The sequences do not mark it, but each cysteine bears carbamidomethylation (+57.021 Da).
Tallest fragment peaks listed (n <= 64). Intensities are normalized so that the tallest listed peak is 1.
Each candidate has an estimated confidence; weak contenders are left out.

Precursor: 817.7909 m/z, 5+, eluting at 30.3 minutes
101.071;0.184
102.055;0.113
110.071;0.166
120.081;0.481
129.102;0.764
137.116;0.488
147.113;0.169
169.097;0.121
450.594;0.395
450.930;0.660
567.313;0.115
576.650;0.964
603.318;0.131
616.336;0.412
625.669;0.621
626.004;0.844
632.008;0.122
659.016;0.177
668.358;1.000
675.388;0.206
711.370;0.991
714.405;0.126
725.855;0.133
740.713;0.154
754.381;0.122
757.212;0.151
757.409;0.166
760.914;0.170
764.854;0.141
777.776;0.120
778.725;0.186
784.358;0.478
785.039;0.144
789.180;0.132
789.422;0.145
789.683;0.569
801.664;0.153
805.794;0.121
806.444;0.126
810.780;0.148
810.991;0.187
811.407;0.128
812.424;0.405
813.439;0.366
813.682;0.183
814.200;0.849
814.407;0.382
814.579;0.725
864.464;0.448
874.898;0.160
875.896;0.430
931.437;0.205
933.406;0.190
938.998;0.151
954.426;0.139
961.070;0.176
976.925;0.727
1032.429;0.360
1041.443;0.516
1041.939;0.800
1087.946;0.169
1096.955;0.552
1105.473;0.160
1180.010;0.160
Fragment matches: y1+ (147.113) | y7+ (714.405) | y11++ (603.318) | y16++ (875.896) | y17++ (933.406) | y18++ (976.925) | y19++ (1041.443) | y20++ (1105.473) | b11+++ (450.930) | b12++ (757.409) | b15+++ (626.004) | b18+++ (740.713) | y1-H2O+ (129.102) | y8-NH3+ (812.424) | y19-H2O++ (1032.429) | y20-NH3++ (1096.955) | precursor-H2O^5 (814.200) | immonium Q (101.071) | immonium E (102.055) | immonium F (120.081) | precursor-H2O^5 13C (814.407) | y19++ 13C (1041.939)
Best match: [Carbamyl]-SRPVRNRKVVDYSQFQESDDADEDYGRDSGPPTKK
How sure: fairly confident, 90%
Mods: carbamylation on the N-terminus | Precursor mass error: -2.2 ppm | Bonds covered: 10 of 34 | Observed mass: 4083.918 Da | Order taken from the database: S1-D11, S13-F15, D20-D24, Y25-D28, S29-K34

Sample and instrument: Species: Homo sapiens. Sample conditions: material: cell lysate; method: SILAC, Q Exactive; silac pair: MCF-10A vs MCF-7. The proteins had been digested by trypsin. Acquired with HCD fragmentation.